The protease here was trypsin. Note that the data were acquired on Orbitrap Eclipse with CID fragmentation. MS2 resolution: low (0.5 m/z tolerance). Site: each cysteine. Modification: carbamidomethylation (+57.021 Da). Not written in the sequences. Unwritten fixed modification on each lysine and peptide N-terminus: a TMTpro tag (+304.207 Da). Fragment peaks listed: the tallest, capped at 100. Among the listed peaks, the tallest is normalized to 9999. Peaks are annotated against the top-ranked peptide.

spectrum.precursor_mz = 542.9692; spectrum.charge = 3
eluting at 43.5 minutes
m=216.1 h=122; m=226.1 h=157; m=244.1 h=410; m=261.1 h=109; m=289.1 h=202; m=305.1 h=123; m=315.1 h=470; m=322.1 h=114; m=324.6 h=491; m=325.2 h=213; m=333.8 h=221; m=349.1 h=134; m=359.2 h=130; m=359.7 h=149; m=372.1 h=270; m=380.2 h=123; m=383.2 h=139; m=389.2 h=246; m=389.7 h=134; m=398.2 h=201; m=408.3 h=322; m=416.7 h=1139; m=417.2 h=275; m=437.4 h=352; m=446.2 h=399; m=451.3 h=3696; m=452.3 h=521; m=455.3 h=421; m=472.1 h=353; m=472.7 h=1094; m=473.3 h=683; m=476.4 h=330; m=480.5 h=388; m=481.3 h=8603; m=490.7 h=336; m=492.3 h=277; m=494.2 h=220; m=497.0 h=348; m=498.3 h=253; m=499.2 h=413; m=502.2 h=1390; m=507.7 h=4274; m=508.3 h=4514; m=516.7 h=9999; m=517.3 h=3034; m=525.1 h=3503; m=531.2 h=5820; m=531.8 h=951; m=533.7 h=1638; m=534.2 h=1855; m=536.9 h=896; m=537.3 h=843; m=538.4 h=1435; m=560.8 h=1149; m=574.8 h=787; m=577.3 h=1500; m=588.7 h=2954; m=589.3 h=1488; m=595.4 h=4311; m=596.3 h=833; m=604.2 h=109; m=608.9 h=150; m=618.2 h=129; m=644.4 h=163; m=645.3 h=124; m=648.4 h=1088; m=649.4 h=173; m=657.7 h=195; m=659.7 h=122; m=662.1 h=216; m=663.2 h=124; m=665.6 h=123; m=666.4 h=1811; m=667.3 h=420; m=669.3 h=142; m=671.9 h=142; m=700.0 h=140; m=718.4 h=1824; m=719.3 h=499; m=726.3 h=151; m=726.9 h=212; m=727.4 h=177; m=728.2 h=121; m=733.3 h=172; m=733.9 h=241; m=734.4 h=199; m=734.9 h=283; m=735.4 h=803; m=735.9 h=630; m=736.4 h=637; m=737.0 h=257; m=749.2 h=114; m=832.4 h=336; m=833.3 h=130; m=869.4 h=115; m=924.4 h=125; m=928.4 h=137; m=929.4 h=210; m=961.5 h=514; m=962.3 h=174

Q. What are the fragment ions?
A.
y5^2+ 398.2
b5^2+ 416.7
y1 451.3
y1 iso1 452.3
y6^2+ 455.3
b6^2+ 481.3
b7-18^2+ 507.7
b7^2+ 516.7
prec-18^3+ 537.3
y2 538.4
y3-18 577.3
b9^2+ 588.7
y3 595.4
y3 iso1 596.3
y4-18 648.4
y4-18 iso1 649.4
y4 666.4
y4 iso1 667.3
b4 718.4
b4 iso1 719.3
b5 832.4
b5 iso1 833.3
b6 961.5
b6 iso1 962.3

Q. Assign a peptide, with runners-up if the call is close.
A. VDAQNEAGSK
Chance of being right: 0.99

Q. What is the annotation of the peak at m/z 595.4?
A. m/z 595.4 is identified as y3, representing the last 3 residues (GSK), charge 1+.

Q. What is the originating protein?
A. Small ribosomal subunit protein uS19 (rpsS, A0A291QE89), residues 19 to 28.

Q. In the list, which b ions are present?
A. b4, b5, b6, b7 and b9.

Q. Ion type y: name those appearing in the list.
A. y1, y2, y3, y4, y5 and y6.